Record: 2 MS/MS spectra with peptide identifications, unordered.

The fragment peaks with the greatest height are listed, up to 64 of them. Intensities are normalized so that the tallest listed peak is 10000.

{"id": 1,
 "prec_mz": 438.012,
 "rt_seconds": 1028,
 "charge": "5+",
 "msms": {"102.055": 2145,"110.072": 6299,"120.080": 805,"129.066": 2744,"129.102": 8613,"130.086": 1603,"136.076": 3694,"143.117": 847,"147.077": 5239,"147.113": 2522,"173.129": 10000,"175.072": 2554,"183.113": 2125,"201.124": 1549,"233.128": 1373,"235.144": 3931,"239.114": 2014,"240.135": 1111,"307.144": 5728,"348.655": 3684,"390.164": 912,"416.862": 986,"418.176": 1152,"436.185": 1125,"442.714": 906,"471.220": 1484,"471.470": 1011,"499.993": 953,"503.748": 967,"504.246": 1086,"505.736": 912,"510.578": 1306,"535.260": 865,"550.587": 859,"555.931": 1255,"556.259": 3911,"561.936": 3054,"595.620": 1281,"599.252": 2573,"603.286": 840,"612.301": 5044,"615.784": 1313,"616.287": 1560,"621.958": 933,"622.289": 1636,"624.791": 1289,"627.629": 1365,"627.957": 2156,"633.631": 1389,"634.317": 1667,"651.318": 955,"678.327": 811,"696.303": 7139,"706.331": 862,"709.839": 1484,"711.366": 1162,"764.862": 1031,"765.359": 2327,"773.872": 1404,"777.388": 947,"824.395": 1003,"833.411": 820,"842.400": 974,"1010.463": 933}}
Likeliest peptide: SSLNTHQGIHTGEKPYEC(cam)K
Reliability: 0.99
Not ruled out: -
Matched peaks:
mz,ion
147.113,y1 +K
307.144,y2 +C(cam)
436.185,y3 +E
599.252,y4 +Y
696.303,y5 +P
348.655,y5²⁺
824.395,y6 +K
1010.463,y8 +GE
505.736,y8²⁺
556.259,y9²⁺ +T
624.791,y10²⁺ +H
416.862,y10³⁺
709.839,y12²⁺ +GI
773.872,y13²⁺ +Q
842.400,y14²⁺ +H
561.936,y14³⁺
595.620,y15³⁺ +T
633.631,y16³⁺ +N
175.072,b2 +SS
129.102,y1-H2O
130.086,y1-NH3
418.176,y3-H2O
615.784,y10-H2O²⁺
764.862,y13-H2O²⁺
765.359,y13-NH3²⁺
622.289,b6-H2O
147.077,a2
173.129,int SL-CO
183.113,int SL-H2O
201.124,int SL
239.114,int TH
390.164,int PYE
102.055,E immonium
110.072,H immonium
136.076,Y immonium
616.287,y10-H2O²⁺+i

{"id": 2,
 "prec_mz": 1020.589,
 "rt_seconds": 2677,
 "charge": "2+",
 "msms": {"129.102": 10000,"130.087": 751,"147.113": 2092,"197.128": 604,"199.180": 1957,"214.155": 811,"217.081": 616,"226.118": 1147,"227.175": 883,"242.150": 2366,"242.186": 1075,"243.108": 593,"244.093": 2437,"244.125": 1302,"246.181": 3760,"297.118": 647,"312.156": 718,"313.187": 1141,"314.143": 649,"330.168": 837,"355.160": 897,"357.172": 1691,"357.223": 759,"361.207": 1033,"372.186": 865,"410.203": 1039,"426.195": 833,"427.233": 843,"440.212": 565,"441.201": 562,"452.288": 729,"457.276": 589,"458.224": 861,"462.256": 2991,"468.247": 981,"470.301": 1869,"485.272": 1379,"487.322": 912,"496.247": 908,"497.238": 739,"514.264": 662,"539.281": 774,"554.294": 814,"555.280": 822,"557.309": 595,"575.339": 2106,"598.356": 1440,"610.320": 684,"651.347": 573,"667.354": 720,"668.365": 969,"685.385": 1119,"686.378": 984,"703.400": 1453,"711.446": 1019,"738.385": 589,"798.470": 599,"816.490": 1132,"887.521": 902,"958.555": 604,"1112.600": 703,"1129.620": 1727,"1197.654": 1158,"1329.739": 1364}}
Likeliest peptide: LLKDQLSLGNAALQITDVK
Reliability: 0.99
Not ruled out: -
Matched peaks:
mz,ion
147.113,y1 +K
246.181,y2 +V
361.207,y3 +D
462.256,y4 +T
575.339,y5 +I
703.400,y6 +Q
816.490,y7 +L
887.521,y8 +A
958.555,y9 +A
1129.620,y11 +GN
1329.739,y13 +SL
227.175,b2 +LL
470.301,b4 +KD
598.356,b5 +Q
711.446,b6 +L
798.470,b7 +S
129.102,y1-H2O
130.087,y1-NH3
685.385,y6-H2O
686.378,y6-NH3
1112.600,y11-NH3
452.288,b4-H2O
199.180,a2
243.108,int GNA
312.156,int ITD-H2O
313.187,int ALQ
314.143,int GNAA
330.168,int ITD
372.186,int KDQ
458.224,int QITD
485.272,int LKDQ

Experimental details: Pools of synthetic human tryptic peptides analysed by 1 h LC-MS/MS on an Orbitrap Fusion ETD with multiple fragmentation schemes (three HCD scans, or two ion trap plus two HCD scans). Experimental condition: run type: standard. MS2 fragmentation method: HCD. The peptides are synthetic standards.